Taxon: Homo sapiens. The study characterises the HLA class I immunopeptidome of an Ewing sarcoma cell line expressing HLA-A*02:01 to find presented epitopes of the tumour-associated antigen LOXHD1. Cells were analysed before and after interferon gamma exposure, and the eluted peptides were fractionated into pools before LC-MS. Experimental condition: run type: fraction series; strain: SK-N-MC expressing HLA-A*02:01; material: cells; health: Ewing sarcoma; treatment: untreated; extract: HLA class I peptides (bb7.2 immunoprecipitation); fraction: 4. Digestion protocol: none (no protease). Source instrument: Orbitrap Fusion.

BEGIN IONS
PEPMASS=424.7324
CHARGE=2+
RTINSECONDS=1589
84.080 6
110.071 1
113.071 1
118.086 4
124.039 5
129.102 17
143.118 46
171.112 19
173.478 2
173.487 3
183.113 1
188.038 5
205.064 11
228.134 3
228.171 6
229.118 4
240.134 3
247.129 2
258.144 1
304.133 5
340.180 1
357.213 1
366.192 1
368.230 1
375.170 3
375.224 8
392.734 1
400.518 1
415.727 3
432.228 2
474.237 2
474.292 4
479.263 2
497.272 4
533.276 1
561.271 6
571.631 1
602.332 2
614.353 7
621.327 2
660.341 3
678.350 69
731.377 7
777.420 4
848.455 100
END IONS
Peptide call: AVGM(ox)VKEV (firm)
Modifications: oxidation on M4
Monoisotopic mass: 847.4473 Da
Mass error: +3.4 ppm
Backbone bonds with an ion: 7 of 7
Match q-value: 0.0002
Precursor neutral mass: 847.450 Da
Peak labels: precursor+ (848.455), y6+ (678.350), a2+ (143.118), b2+ (171.112), internal GM(ox) (205.064), y3+ (375.224), b7+ (731.377), y6-CH4SO+ (614.353), internal VK (228.171), immonium K-NH3 (84.080), internal VGM(ox) (304.133), y7+ (777.420), y2-H2O+ (229.118), y1+ (118.086), y4+ (474.292), b3+ (228.134), y6-H2O+ (660.341), precursor-H2O++ (415.727), b4+ (375.170), internal KE-H2O (240.134), internal GM(ox)VK (432.228), b6+ (602.332), y5+ (621.327), b5+ (474.237), y2+ (247.129), internal KE (258.144), precursor-CH4SO++ (392.734), y3-H2O+ (357.213), b7++ (366.192)